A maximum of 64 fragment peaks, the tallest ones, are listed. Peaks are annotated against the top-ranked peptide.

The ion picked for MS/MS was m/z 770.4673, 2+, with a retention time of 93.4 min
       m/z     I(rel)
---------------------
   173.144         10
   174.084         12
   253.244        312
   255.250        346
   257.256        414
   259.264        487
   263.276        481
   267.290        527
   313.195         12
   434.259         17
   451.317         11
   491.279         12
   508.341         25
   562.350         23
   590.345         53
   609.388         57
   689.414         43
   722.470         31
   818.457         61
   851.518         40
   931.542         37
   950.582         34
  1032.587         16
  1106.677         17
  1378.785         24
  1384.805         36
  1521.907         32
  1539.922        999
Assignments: 451.317: y_1+; 508.341: y_2+; 609.388: y_3+; 722.470: y_4+; 851.518: y_5+; 950.582: y_6+; 1106.677: y_8+; 434.259: b_1+; 491.279: b_2+; 590.345: b_3+; 689.414: b_4+; 818.457: b_5+; 931.542: b_6+; 1032.587: b_7+; 562.350: a_3+; 1539.922: prec+
Peptide candidates:
  [TMTpro]-EGVVEITGK[TMTpro]: strong, 90%
Modified residues: a TMTpro tag on the N-terminus and a TMTpro tag on K9 | Monoisotopic mass: 1538.9165 Da | Precursor error: +2.3 ppm | Backbone bonds with an ion: 8 of 8 | From protein: Heat shock protein beta-1 (Hspb1, A0A8C2QII0) | Species: Cricetulus griseus | Residues whose order the peaks leave open: none

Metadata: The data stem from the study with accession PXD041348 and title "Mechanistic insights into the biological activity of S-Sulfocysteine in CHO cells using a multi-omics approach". Sample source (organism): Cricetulus griseus. Sample conditions: run type: fraction series; strain: CHO-K1 GS; material: cells; extract: tryptic peptides, high pH reversed-phase fraction; fraction: fraction 2. Proteins were digested with trypsin. MS instrument: timsTOF Pro.